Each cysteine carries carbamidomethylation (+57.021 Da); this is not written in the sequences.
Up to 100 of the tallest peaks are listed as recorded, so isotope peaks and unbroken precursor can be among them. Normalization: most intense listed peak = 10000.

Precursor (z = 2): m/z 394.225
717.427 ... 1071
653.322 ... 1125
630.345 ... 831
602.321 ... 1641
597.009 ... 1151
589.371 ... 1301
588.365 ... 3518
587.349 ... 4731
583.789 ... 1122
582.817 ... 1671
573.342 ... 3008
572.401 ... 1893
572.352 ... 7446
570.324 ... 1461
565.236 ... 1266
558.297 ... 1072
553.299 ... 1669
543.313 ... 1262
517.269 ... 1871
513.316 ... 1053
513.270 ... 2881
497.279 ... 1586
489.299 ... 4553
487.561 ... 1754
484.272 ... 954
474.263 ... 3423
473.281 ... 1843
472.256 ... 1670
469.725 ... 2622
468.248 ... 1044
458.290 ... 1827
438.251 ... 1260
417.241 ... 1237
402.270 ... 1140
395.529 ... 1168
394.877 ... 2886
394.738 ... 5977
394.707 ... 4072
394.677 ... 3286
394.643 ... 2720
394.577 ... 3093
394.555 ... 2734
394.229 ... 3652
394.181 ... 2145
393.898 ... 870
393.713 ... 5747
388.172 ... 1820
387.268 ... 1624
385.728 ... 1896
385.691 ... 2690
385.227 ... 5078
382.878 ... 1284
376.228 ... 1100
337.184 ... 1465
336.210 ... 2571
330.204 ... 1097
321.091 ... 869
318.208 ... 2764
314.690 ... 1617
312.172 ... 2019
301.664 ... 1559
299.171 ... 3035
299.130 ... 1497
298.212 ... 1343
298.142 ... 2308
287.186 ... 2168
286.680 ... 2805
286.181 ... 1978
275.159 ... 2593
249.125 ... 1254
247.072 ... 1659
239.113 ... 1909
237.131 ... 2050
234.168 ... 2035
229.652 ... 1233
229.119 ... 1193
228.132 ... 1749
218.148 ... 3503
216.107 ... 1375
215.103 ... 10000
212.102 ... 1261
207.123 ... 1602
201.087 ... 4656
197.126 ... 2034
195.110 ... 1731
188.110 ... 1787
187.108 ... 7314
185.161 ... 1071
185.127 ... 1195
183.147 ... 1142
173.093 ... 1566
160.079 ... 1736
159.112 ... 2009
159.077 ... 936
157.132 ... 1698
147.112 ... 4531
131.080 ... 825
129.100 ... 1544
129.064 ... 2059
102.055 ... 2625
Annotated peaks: 147.112 (y1); 474.263 (y5); 602.321 (y6); 301.664 (y6(2+)); 187.108 (y2-17); 229.119 (y5-17(2+)); 438.251 (b5-18); 312.172 (b7-18(2+)); 286.181 (a3); 188.110 (y2-17 M+1)
Candidates:
  GKQAAQGK (80%)
Probable co-eluting peptide: AGAVSALAK (2+), giving 129.064 (b2); 218.148 (y2); 299.171 (b4); 402.270 (y4); 489.299 (y5); 570.324 (b7); 588.365 (y6)

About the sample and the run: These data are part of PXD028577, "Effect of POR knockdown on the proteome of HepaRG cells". The sample material stems from Homo sapiens. The sample: strain: HepaRG; material: differentiated HepaRG cells. The enzyme used for digestion was trypsin. The data come from 6550 iFunnel Q-TOF LC/MS.